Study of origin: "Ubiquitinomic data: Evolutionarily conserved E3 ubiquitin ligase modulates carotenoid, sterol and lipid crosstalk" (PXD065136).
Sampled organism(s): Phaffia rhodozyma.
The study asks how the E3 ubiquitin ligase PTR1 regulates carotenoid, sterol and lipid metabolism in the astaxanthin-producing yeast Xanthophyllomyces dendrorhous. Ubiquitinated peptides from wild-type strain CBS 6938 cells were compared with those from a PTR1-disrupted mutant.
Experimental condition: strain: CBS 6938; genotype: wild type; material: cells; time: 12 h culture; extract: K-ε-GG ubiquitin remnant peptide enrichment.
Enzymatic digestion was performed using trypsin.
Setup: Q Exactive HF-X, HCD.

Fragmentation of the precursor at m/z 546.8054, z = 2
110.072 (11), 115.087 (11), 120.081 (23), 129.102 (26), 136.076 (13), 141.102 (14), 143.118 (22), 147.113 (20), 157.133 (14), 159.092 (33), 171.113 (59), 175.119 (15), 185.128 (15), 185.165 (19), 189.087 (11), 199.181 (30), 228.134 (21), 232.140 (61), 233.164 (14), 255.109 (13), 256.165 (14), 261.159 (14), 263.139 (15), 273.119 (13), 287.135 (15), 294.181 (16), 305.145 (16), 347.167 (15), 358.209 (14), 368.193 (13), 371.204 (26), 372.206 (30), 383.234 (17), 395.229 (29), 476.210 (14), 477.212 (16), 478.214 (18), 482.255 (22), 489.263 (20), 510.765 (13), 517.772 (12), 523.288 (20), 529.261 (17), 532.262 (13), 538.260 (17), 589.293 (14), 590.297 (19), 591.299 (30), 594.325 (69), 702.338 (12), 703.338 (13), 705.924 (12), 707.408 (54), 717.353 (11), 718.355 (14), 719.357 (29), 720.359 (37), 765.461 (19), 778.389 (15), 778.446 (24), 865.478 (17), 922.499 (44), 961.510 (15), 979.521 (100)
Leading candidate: LGGSALAQTFK
Conf.: near certain, 99%
PTMs: none | Theoretical neutral mass: 1091.5975 Da | Explained intensity: 42% | Cleavages seen: 10 of 10 | Source protein: Phosphoribosylformylglycinamidine synthase (A0A0F7SFA4) | Taxon: Phaffia rhodozyma | Measured neutral mass: 1091.596 Da | Residues the ladder does not order: none
Explained peaks: 120.081 = immonium F | 129.102 = y1-18 | 143.118 = a2 | 147.113 = y1 | 171.113 = b2 | 228.134 = b3 | 256.165 = internal ALA | 273.119 = internal GGSA | 294.181 = y2 | 368.193 = b5-18 | 395.229 = y3 | 523.288 = y4 | 594.325 = y5 | 707.408 = y6 | 778.446 = y7 | 865.478 = y8 | 922.499 = y9 | 961.510 = y10-18 | 979.521 = y10